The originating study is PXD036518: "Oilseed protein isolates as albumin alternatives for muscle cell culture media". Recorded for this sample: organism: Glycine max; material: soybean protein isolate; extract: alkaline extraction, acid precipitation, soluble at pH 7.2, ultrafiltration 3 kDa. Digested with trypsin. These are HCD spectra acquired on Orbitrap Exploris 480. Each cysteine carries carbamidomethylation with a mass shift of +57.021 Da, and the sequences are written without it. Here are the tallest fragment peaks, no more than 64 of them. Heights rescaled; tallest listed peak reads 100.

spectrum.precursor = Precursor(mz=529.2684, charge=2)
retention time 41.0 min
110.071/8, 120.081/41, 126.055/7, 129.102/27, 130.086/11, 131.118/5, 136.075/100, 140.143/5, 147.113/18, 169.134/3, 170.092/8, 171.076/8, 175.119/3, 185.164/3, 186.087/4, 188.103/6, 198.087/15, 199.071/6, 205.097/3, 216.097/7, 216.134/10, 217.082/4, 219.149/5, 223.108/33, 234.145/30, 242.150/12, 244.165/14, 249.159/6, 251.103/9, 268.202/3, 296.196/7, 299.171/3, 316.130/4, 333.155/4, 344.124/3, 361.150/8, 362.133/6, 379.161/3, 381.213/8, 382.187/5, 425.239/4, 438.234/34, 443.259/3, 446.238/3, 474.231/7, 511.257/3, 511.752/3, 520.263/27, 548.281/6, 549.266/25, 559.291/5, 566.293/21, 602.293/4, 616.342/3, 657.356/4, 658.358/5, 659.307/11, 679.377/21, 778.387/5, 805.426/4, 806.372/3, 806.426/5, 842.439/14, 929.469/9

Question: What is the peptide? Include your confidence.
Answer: QSYLQGFSK 99%

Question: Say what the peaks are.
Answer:
  147.113 y1
  234.145 y2
  381.213 y3
  438.234 y4
  566.293 y5
  679.377 y6
  842.439 y7
  929.469 y8
  216.097 b2
  379.161 b3
  129.102 y1-H2O
  130.086 y1-NH3
  216.134 y2-H2O
  548.281 y5-H2O
  549.266 y5-NH3
  198.087 b2-H2O
  199.071 b2-NH3
  361.150 b3-H2O
  362.133 b3-NH3
  474.231 b4-H2O
  602.293 b5-H2O
  188.103 a2
  520.263 precursor-H2O(2+)
  186.087 int. QG
  205.097 int. GF
  223.108 int. SY-CO
  242.150 int. LQ
  251.103 int. SY
  299.171 int. LQG
  333.155 int. QGF
  446.238 int. LQGF
  120.081 F immonium
  136.075 Y immonium

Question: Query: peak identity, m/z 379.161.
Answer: m/z 379.161, ion b3, the first 3 residues (QSY), charge 1+.

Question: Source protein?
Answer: Beta-conglycinin alpha' subunit (CG-1, P11827, Glycine max), residues 347 to 355 (other genes whose proteins hold it: 5).

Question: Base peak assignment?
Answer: You are looking at Y immonium at m/z 136.075, which corresponds to the immonium ion of tyrosine.